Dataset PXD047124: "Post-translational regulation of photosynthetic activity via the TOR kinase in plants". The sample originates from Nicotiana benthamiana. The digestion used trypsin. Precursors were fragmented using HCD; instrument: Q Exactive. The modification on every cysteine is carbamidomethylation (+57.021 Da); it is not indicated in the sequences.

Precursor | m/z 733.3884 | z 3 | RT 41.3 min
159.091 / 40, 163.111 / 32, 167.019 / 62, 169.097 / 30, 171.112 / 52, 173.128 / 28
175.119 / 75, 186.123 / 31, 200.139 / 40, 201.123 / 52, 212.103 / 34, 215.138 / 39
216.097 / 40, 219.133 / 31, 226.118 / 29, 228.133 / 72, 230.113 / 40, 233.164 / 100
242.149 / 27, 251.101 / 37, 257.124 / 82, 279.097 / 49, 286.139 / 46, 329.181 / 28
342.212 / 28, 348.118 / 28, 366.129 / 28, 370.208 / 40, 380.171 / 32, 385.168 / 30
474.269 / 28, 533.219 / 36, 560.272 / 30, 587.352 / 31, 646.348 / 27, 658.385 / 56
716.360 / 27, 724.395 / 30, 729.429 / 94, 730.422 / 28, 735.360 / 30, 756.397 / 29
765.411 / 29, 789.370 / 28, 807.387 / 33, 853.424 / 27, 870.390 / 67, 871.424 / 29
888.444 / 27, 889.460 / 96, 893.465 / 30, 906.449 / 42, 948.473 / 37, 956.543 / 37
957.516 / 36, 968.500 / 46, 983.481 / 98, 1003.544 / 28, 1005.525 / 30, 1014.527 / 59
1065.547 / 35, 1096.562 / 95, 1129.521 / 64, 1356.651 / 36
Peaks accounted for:
175.119	y_1 +R
474.269	y_4 +AID
587.352	y_5 +L
658.385	y_6 +A
729.429	y_7 +A
956.543	y_9 +NL
1014.527	y_18²⁺
171.112	b_2 +AV
286.139	b_3 +D
1129.521	b_10
1356.651	b_12 +IN
735.360	b_13²⁺ +L
1005.525	y_18-H2O²⁺
889.460	b_17-H2O²⁺
370.208	int. NLAA
Interpretation: AVDFARPQDEINLAALAIDR (prob. 0.99)
PTMs: none
Calculated monoisotopic mass: 2197.1491 Da
Precursor neutral mass: 2197.143 Da